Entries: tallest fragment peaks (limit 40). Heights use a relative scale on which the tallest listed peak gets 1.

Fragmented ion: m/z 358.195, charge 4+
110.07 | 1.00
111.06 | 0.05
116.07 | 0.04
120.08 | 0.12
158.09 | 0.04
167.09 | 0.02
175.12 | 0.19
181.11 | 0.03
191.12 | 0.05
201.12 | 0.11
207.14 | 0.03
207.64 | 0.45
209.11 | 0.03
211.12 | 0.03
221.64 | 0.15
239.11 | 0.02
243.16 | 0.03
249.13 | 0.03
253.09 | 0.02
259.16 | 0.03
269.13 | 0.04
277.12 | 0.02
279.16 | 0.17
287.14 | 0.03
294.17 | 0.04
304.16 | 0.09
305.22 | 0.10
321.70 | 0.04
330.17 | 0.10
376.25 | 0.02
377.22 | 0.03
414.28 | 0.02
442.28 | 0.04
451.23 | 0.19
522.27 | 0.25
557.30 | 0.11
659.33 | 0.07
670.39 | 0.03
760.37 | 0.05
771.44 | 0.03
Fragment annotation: 110.07: imm H, 120.08: imm F, 158.09: y1-NH3, 175.12: y1, 181.11: internal HA-CO, 209.11: internal HA, 211.12: internal TH-CO, 221.64: b1²⁺, 239.11: internal TH, 249.13: internal FE-CO, 277.12: internal FE, 279.16: b2²⁺, 287.14: y2-NH3, 304.16: y2, 305.22: cleaved tag, 330.17: y5²⁺, 377.22: b4-H2O²⁺, 414.28: a1, 442.28: b1, 451.23: y3, 522.27: y4, 557.30: b2, 659.33: y5, 670.39: b3, 760.37: y6, 771.44: b4
Proposed sequence: (tmtpro)-HDLTHAFER (almost certain, 99%)
Monoisotopic mass: 1428.7435 Da | Share of listed intensity explained: 76% | Backbone bonds with an ion: 8 of 8 | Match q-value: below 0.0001 | Protein's organism: Mus musculus | Observed mass: 1428.751 Da

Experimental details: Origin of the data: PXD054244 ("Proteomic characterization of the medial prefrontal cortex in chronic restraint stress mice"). Source species: Mus musculus. The sample: material: medial prefrontal cortex. Cleavage enzyme: trypsin. The instrument was Orbitrap Fusion Lumos.